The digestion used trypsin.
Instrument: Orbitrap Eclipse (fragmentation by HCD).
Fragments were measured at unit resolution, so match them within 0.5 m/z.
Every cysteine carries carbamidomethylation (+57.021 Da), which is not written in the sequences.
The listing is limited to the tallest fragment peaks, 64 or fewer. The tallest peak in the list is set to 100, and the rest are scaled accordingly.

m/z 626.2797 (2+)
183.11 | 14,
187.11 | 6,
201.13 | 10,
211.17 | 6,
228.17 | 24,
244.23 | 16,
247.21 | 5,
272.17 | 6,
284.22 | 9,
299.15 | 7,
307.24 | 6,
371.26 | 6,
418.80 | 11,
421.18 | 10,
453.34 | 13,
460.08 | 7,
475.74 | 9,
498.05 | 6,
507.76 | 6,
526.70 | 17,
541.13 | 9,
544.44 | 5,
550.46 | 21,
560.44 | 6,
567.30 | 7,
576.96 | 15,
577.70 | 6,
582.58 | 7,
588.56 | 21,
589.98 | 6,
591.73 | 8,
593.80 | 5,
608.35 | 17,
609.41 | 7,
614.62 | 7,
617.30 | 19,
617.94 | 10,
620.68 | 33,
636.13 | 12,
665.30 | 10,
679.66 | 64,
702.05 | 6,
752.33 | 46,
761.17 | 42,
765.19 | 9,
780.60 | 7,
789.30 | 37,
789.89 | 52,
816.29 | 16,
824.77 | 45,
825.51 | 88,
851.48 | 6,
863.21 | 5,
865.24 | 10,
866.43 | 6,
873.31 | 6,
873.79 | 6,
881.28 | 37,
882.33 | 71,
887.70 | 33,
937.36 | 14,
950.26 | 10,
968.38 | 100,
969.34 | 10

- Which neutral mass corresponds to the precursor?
  The expression (m/z − 1.00728) × 2 evaluates to 1250.545 Da.

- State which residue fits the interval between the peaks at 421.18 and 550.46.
  It works out to 129.28, which fits glutamate (E) (residue mass 129.04).

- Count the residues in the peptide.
  Residues: 11.

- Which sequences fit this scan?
  1. LGLSESDENCK	99%

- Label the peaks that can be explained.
  y2 (307.24); y3 (421.18); y4 (550.46); y5 (665.30); y6 (752.33); y7 (881.28); y8 (968.38); b3 (284.22); b4 (371.26); y7-18 (863.21); prec-18^2+ (617.30); y8 iso1 (969.34)